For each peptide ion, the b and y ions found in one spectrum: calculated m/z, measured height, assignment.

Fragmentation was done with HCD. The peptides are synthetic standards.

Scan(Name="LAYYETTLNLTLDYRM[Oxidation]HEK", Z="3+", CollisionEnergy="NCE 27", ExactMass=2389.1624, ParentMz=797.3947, peak_list=[
    (1435.700, 70, "y11+"),
    (1208.573, 116, "y9+"),
    (1139.046, 244, "y18++"),
    (1107.525, 117, "y8+"),
    (1103.528, 704, "y17++"),
    (1021.996, 956, "y16++"),
    (940.465, 999, "y15++"),
    (879.414, 116, "y6+"),
    (875.943, 702, "y14++"),
    (825.419, 210, "y13++"),
    (774.896, 276, "y12++"),
    (718.354, 246, "y11++"),
    (348.192, 183, "b3+"),
    (185.128, 265, "b2+"),
    (147.113, 132, "y1+")
])

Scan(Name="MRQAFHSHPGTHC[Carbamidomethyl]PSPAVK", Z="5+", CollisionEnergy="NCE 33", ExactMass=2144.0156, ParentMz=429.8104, peak_list=[
    (995.463, 307, "b8+"),
    (858.404, 390, "b7+"),
    (774.341, 49, "b13++"),
    (771.372, 270, "b6+"),
    (694.325, 199, "b12++"),
    (634.313, 441, "b5+"),
    (625.796, 199, "b11++"),
    (598.356, 354, "y6+"),
    (575.787, 151, "y11++"),
    (575.272, 230, "b10++"),
    (527.261, 46, "y10++"),
    (516.563, 131, "b13+++"),
    (501.303, 260, "y5+"),
    (498.235, 485, "b8++"),
    (487.245, 344, "b4+"),
    (463.219, 143, "b12+++"),
    (448.226, 137, "y8++"),
    (416.207, 160, "b3+"),
    (414.271, 999, "y4+"),
    (386.190, 278, "b6++"),
    (384.194, 49, "y11+++"),
    (317.218, 197, "y3+"),
    (299.682, 56, "y6++"),
    (288.149, 116, "b2+"),
    (246.181, 417, "y2+"),
    (207.639, 129, "y4++"),
    (147.113, 670, "y1+")
])

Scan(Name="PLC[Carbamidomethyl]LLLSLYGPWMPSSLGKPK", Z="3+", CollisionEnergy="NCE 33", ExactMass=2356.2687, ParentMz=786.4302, peak_list=[
    (1227.681, 107, "b11+"),
    (1227.655, 107, "y11+"),
    (1130.628, 262, "b10+"),
    (1130.615, 262, "y20++"),
    (1130.603, 262, "y10+"),
    (944.523, 216, "y9+"),
    (910.543, 89, "b8+"),
    (813.483, 999, "y8+"),
    (797.459, 146, "b7+"),
    (716.430, 74, "y7+"),
    (710.427, 98, "b6+"),
    (629.398, 82, "y6+"),
    (614.331, 117, "y11++"),
    (597.343, 198, "b5+"),
    (565.805, 83, "y10++"),
    (484.259, 183, "b4+"),
    (429.282, 70, "y4+"),
    (407.245, 119, "y8++"),
    (371.175, 160, "b3+"),
    (244.166, 177, "y2+"),
    (211.144, 92, "b2+"),
    (147.113, 126, "y1+")
])

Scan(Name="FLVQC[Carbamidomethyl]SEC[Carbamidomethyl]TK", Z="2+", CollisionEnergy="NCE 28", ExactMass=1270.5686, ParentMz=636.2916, peak_list=[
    (1124.507, 99, "y9+"),
    (1011.423, 814, "y8+"),
    (912.355, 523, "y7+"),
    (784.296, 652, "y6+"),
    (624.266, 264, "y5+"),
    (562.757, 144, "y9++"),
    (537.234, 79, "y4+"),
    (506.215, 256, "y8++"),
    (456.681, 68, "y7++"),
    (408.191, 91, "y3+"),
    (360.228, 123, "b3+"),
    (261.160, 999, "b2+"),
    (248.160, 282, "y2+"),
    (147.113, 332, "y1+")
])

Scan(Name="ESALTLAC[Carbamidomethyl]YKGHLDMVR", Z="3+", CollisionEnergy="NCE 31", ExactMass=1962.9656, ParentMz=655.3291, peak_list=[
    (1349.645, 54, "y11+"),
    (1278.608, 65, "y10+"),
    (1118.578, 59, "y9+"),
    (955.514, 153, "y8+"),
    (917.969, 128, "y16++"),
    (874.453, 356, "y15++"),
    (846.403, 45, "b8+"),
    (838.934, 428, "y14++"),
    (827.419, 401, "y7+"),
    (782.392, 999, "y13++"),
    (770.398, 108, "y6+"),
    (731.868, 622, "y12++"),
    (675.326, 863, "y11++"),
    (639.808, 323, "y10++"),
    (633.339, 127, "y5+"),
    (559.792, 111, "y9++"),
    (520.255, 151, "y4+"),
    (478.261, 66, "y8++"),
    (405.228, 155, "y3+"),
    (288.119, 135, "b3+"),
    (217.082, 42, "b2+"),
    (175.119, 177, "y1+")
])

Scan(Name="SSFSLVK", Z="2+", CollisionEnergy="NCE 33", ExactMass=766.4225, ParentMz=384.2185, peak_list=[
    (680.398, 341, "y6+"),
    (593.366, 999, "y5+"),
    (446.297, 800, "y4+"),
    (409.172, 31, "b4+"),
    (359.265, 198, "y3+"),
    (322.140, 103, "b3+"),
    (297.186, 55, "y5++"),
    (246.181, 554, "y2+"),
    (175.071, 464, "b2+"),
    (147.113, 669, "y1+")
])

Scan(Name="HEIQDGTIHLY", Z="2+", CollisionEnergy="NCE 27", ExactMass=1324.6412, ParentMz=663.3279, peak_list=[
    (1188.589, 92, "y10+"),
    (1059.547, 233, "y9+"),
    (1031.490, 65, "b9+"),
    (946.463, 60, "y8+"),
    (894.432, 342, "b8+"),
    (818.404, 42, "y7+"),
    (781.348, 87, "b7+"),
    (703.377, 63, "y6+"),
    (680.300, 14, "b6+"),
    (646.356, 6, "y5+"),
    (623.278, 84, "b5+"),
    (594.798, 4, "y10++"),
    (572.791, 368, "b10++"),
    (545.308, 23, "y4+"),
    (516.249, 999, "b9++"),
    (508.251, 38, "b4+"),
    (432.224, 199, "y3+"),
    (391.177, 9, "b7++"),
    (380.193, 84, "b3+"),
    (352.192, 5, "y6++"),
    (295.165, 64, "y2+"),
    (267.109, 334, "b2+"),
    (182.081, 15, "y1+")
])

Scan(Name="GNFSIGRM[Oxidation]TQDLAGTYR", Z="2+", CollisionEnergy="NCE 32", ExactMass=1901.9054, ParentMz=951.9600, peak_list=[
    (1728.801, 35, "b16+"),
    (1464.690, 36, "b14+"),
    (1336.631, 60, "b12+"),
    (1223.547, 222, "b11+"),
    (1171.541, 36, "y10+"),
    (1024.506, 128, "y9+"),
    (923.458, 233, "y8+"),
    (923.449, 233, "y16++"),
    (879.414, 45, "b8+"),
    (866.428, 31, "y15++"),
    (795.400, 75, "y7+"),
    (732.379, 88, "b7+"),
    (680.373, 999, "y6+"),
    (567.289, 59, "y5+"),
    (496.251, 117, "y4+"),
    (406.172, 85, "b4+"),
    (338.182, 73, "y2+"),
    (319.140, 63, "b3+"),
    (175.119, 342, "y1+"),
    (172.072, 76, "b2+")
])

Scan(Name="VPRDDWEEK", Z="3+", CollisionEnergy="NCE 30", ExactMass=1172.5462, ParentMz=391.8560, peak_list=[
    (821.331, 27, "y6+"),
    (769.363, 8, "b6+"),
    (706.304, 8, "y5+"),
    (591.277, 77, "y4+"),
    (583.283, 31, "b5+"),
    (537.746, 999, "y8++"),
    (489.220, 40, "y7++"),
    (405.198, 36, "y3+"),
    (292.145, 5, "b5++"),
    (276.155, 175, "y2+"),
    (147.113, 222, "y1+")
])

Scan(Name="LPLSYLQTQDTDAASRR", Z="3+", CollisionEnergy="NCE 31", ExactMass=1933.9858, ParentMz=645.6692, peak_list=[
    (911.458, 227, "y16++"),
    (891.428, 7, "y8+"),
    (862.932, 566, "y15++"),
    (806.390, 999, "y14++"),
    (776.401, 64, "y7+"),
    (762.874, 247, "y13++"),
    (687.408, 5, "b6+"),
    (681.342, 210, "y12++"),
    (624.800, 115, "y11++"),
    (574.324, 24, "b5+"),
    (560.771, 46, "y10++"),
    (560.326, 97, "y5+"),
    (510.247, 6, "y9++"),
    (489.289, 4, "y4+"),
    (411.260, 20, "b4+"),
    (388.704, 82, "y7++"),
    (324.228, 30, "b3+"),
    (280.667, 73, "y5++"),
    (211.144, 252, "b2+"),
    (175.119, 62, "y1+")
])

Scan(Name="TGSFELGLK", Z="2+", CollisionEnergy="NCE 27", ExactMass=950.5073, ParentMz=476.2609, peak_list=[
    (850.467, 561, "y8+"),
    (805.409, 20, "b8+"),
    (793.445, 953, "y7+"),
    (706.413, 503, "y6+"),
    (559.345, 420, "y5+"),
    (522.219, 20, "b5+"),
    (430.302, 260, "y4+"),
    (425.737, 32, "y8++"),
    (397.226, 177, "y7++"),
    (393.177, 19, "b4+"),
    (353.710, 71, "y6++"),
    (317.218, 246, "y3+"),
    (260.197, 64, "y2+"),
    (246.108, 254, "b3+"),
    (159.076, 999, "b2+"),
    (147.113, 280, "y1+")
])

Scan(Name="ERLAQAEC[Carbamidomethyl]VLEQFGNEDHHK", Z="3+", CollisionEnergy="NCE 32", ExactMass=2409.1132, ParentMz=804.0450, peak_list=[
    (1299.636, 454, "b11+"),
    (1240.534, 390, "y10+"),
    (1170.594, 334, "b10+"),
    (1057.510, 911, "b9+"),
    (983.433, 477, "y8+"),
    (958.441, 601, "b8+"),
    (836.365, 839, "y7+"),
    (798.410, 999, "b7+"),
    (669.368, 274, "b6+"),
    (650.322, 257, "b11++"),
    (598.331, 259, "b5+"),
    (529.258, 315, "b9++"),
    (421.231, 393, "y3+"),
    (147.113, 546, "y1+")
])